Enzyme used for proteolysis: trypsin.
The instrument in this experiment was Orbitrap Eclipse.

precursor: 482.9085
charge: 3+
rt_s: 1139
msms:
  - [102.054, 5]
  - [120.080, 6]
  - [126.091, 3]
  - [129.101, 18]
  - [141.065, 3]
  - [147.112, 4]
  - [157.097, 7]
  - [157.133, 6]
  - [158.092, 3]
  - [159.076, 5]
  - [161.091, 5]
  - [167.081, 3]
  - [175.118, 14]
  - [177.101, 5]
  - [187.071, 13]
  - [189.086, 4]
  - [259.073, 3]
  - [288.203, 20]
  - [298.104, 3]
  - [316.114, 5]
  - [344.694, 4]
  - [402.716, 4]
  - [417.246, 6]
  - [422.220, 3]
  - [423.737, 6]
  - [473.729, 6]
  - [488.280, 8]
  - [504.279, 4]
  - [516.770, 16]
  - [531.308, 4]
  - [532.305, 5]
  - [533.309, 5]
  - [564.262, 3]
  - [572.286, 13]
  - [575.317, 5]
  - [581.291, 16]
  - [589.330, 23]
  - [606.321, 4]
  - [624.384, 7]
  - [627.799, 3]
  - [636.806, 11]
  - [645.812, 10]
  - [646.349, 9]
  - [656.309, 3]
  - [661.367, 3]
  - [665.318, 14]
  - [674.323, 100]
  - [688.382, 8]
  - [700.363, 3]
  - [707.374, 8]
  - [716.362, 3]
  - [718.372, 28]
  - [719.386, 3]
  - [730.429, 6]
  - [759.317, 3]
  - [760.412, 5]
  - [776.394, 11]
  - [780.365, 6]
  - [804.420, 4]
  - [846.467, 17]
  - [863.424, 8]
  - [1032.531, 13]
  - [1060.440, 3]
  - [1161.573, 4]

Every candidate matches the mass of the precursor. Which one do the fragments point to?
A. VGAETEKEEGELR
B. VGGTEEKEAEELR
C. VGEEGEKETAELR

Option C: VGEEGEKETAELR.

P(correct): 99%
Labelled peaks:
| m/z | ion |
|---|---|
| 102.054 | immonium E |
| 129.101 | a2 |
| 157.097 | b2 |
| 158.092 | y1-NH3 |
| 159.076 | internal GE-CO |
| 175.118 | y1 |
| 187.071 | internal GE |
| 288.203 | y2 |
| 298.104 | internal GEE-H2O |
| 316.114 | internal GEE |
| 417.246 | y3 |
| 423.737 | y7^2 |
| 488.280 | y4 |
| 516.770 | y9^2 |
| 572.286 | y10-H2O^2 |
| 581.291 | y10^2 |
| 589.330 | y5 |
| 627.799 | b12-H2O^2 |
| 636.806 | b12^2 |
| 645.812 | y11^2 |
| 665.318 | y12-H2O^2 |
| 674.323 | y12^2 |
| 700.363 | y6-H2O |
| 718.372 | y6 |
| 846.467 | y7 |
| 1032.531 | y9 |
| 1161.573 | y10 |